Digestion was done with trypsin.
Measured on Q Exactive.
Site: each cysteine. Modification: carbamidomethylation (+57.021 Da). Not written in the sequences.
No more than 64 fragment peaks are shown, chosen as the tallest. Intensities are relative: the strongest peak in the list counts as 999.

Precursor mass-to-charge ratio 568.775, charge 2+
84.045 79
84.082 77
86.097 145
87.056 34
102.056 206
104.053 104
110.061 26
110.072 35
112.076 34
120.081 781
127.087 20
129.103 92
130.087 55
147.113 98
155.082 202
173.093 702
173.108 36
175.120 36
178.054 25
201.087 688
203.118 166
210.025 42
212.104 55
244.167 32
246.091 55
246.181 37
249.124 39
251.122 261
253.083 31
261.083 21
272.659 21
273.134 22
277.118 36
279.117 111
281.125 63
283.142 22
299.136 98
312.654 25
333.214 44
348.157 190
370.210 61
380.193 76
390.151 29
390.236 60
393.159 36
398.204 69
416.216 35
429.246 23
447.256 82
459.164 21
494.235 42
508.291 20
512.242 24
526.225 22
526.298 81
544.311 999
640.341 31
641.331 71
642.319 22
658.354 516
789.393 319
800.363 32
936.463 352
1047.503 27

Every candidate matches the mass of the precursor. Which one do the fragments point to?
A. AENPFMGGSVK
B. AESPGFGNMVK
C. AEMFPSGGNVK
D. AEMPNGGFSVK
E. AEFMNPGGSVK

E, namely AEFMNPGGSVK.

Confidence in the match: 99%
Fragment ions:
m/z 84.045: immonium E-H2O
m/z 84.082: immonium K-NH3
m/z 87.056: immonium N
m/z 102.056: immonium E
m/z 104.053: immonium M
m/z 120.081: immonium F
m/z 127.087: internal PG-CO
m/z 129.103: y(1)-H2O
m/z 130.087: y(1)-NH3
m/z 147.113: y(1)
m/z 155.082: internal PG
m/z 173.093: a(2)
m/z 201.087: b(2)
m/z 212.104: internal NP
m/z 246.091: internal MN
m/z 246.181: y(2)
m/z 249.124: internal EF-CO
m/z 251.122: internal FM-CO
m/z 272.659: y(6)^2+
m/z 277.118: internal EF
m/z 279.117: internal FM
m/z 299.136: internal PGGS
m/z 333.214: y(3)
m/z 348.157: b(3)
m/z 390.236: y(4)
m/z 393.159: internal FMN
m/z 398.204: internal PGGSV
m/z 429.246: y(5)-H2O
m/z 447.256: y(5)
m/z 526.298: y(6)-H2O
m/z 544.311: y(6)
m/z 640.341: y(7)-H2O
m/z 641.331: y(7)-NH3
m/z 658.354: y(7)
m/z 789.393: y(8)
m/z 936.463: y(9)
m/z 1047.503: y(10)-H2O